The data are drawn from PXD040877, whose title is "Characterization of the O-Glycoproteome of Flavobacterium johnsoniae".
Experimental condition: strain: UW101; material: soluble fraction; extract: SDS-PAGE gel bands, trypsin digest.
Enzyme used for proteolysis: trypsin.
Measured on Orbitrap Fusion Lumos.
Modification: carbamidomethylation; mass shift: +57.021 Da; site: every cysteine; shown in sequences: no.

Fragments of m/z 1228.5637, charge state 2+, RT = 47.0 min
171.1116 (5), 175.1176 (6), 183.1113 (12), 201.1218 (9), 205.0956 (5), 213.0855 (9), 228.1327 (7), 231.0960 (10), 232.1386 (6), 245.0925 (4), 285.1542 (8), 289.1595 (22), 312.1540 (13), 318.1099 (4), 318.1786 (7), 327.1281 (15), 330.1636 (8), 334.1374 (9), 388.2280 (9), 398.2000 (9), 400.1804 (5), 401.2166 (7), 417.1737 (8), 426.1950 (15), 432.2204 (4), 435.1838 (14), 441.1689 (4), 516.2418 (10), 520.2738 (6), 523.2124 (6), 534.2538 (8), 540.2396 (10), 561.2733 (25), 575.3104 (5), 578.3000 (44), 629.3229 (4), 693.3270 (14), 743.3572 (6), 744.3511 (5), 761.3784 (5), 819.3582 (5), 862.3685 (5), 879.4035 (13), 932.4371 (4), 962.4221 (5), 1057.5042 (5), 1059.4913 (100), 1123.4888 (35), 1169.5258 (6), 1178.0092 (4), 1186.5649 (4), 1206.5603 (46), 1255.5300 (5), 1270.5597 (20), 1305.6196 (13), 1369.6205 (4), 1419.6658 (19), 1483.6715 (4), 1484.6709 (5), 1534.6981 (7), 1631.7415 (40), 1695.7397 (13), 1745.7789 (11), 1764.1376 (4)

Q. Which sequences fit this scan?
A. VTEFGINPDNVFPM[+15.9949]WDW[+3.9949]VGGR
Match confidence: very likely

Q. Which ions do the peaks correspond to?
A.
  171.1116 GI internal
  175.1176 y(1)
  183.1113 b(2)-H2O
  201.1218 b(2)
  205.0956 FG internal
  213.0855 PD internal
  228.1327 IN internal
  231.0960 TE internal
  232.1386 y(2)
  245.0925 PM[+15.9949] internal
  285.1542 GIN internal
  289.1595 y(3)
  312.1540 b(3)-H2O
  318.1786 FGI internal
  327.1281 NPD internal
  330.1636 b(3)
  334.1374 EFG internal
  388.2280 y(4)
  426.1950 PDNV internal
  432.2204 FGIN internal
  435.1838 TEFG internal
  441.1689 NPDN internal
  516.2418 b(5)-H2O
  534.2538 b(5)
  561.2733 y(5)-NH3
  578.3000 y(5)
  629.3229 b(6)-H2O
  693.3270 y(6)
  744.3511 b(7)-NH3
  761.3784 b(7)
  879.4035 y(7)
  1059.4913 y(9)-CH4SO
  1123.4888 y(9)
  1186.5649 b(11)
  1206.5603 y(10)-CH4SO
  1270.5597 y(10)
  1305.6196 y(11)-CH4SO
  1369.6205 y(11)
  1419.6658 y(12)-CH4SO
  1483.6715 y(12)
  1484.6709 y(12) M+1
  1534.6981 y(13)-CH4SO
  1631.7415 y(14)-CH4SO
  1695.7397 y(14)
  1745.7789 b(15)-H2O

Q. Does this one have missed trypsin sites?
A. No missed sites.

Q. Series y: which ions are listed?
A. y1, y2, y3, y4, y5, y6, y7, y9, y10, y11, y12 and y14.

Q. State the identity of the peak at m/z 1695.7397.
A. The signal at m/z 1695.7397 corresponds to y(14), namely the last 14 residues (PDNVFPMWDWVGGR), charge 1+.